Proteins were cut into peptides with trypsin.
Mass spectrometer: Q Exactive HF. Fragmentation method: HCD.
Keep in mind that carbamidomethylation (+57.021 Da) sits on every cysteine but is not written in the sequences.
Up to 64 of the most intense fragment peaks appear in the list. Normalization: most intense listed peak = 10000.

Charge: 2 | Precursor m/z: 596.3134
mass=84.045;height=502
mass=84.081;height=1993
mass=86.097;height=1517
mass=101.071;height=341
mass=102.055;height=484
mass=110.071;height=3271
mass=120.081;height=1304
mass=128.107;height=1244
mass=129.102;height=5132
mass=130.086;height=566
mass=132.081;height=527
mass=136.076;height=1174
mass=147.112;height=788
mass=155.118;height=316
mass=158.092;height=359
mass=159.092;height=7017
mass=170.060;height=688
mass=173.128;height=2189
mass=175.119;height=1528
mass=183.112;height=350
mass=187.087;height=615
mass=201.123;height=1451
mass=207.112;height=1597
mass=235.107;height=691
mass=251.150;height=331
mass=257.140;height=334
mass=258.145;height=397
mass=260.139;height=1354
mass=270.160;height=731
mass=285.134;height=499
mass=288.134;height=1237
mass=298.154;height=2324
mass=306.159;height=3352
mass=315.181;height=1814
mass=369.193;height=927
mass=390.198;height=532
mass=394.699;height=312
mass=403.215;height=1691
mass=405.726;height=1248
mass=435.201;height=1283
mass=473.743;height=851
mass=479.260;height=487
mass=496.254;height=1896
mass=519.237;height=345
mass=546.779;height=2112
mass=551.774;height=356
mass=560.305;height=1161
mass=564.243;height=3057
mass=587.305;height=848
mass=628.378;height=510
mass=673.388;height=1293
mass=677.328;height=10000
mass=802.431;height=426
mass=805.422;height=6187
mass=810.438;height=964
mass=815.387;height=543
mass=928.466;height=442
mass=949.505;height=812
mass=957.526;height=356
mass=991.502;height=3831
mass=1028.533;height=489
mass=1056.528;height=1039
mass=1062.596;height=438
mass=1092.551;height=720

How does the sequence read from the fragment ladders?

Since the precursor at m/z 596.3134 has charge 2+, its neutral mass is 1190.612 Da.

Reading the y ions from the C-terminus, with water plus a proton (19.018) as the start:
y1 175.119: +156.101 = R
y2 306.159: +131.040 = M
y3 435.201: +129.042 = E
y4 564.243: +129.042 = E
y5 677.328: +113.085 = L/I
y6 805.422: +128.094 = K
y7 991.502: +186.080 = W
y8 1092.551: +101.049 = T
Remaining mass between the last y ion and MH+: 99.07 = V

With a proton (1.007) as the starting point, the b ladder from the N-terminus reads:
b2 201.123: +200.116 = a gap that may be L/I + S, or T + V (this step gives no order)
b? 628.378: +427.255 = a gap, not read here

Peptide matched to the spectrum: VTWKLEEMR, computed mass 1190.612 Da. These steps cannot tell L from I.

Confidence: confident, 99%
Annotation: y5 at 677.328 | imm(W) at 159.092 | y6 at 805.422 | y7 at 991.502 | y2 at 306.159 | y4 at 564.243 | a2 at 173.128 | y8^2 at 546.779 | imm(K-17) at 84.081 | y7^2 at 496.254 | internal WK at 315.181 | y6^2 at 403.215 | y1 at 175.119 | imm(L/I) at 86.097 | b2 at 201.123 | internal TW-28 at 260.139 | y3 at 435.201 | internal TW at 288.134 | b3-18 at 369.193 | prec-18^2 at 587.305 | y8 at 1092.551 | b5 at 628.378 | imm(E-18) at 84.045 | imm(E) at 102.055 | y1-17 at 158.092 | b2-18 at 183.112 | y6-17^2 at 394.699